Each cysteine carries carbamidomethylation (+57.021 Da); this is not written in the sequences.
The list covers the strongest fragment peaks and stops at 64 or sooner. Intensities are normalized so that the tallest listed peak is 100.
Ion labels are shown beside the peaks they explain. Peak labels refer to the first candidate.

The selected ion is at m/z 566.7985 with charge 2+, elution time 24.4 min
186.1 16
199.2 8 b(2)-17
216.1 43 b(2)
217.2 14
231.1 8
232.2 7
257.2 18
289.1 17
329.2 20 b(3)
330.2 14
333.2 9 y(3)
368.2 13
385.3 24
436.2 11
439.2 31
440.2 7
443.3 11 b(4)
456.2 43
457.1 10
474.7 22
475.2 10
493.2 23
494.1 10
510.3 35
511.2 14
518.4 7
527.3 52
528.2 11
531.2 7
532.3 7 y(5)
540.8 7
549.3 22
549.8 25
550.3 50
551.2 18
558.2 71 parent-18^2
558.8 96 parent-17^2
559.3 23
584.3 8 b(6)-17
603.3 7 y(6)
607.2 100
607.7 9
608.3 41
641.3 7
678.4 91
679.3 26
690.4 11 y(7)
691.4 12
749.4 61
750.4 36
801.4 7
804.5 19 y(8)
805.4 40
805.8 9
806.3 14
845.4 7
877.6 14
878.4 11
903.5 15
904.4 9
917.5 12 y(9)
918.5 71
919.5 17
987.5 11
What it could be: {"SQLNSAQASVK": 0.90}
Mods: none
Calculated mass: 1131.5884 Da
Precursor mass error: -5.3 ppm
Intensity explained: 22%
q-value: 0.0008
From protein: ENTH domain-containing protein (AB1Y20_004142, A0AB34J5W1)
Residues: 410-420
Protein's organism: Prymnesium parvum
Observed mass: 1131.582 Da
Order not fixed by the main ion series: S1-Q2, Q7-A8, S9-K11

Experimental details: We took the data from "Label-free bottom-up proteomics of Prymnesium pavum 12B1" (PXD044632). The specimen is from Prymnesium parvum. Experimental condition: strain: 12B1; material: lyophilized cell pellet; extract: tryptic peptides (urea/SDS lysate). Peptides were generated by digestion with trypsin. The measurements used Orbitrap Fusion as the mass spectrometer and CID for fragmentation. Low-resolution MS/MS; allow 0.5 m/z on fragment masses.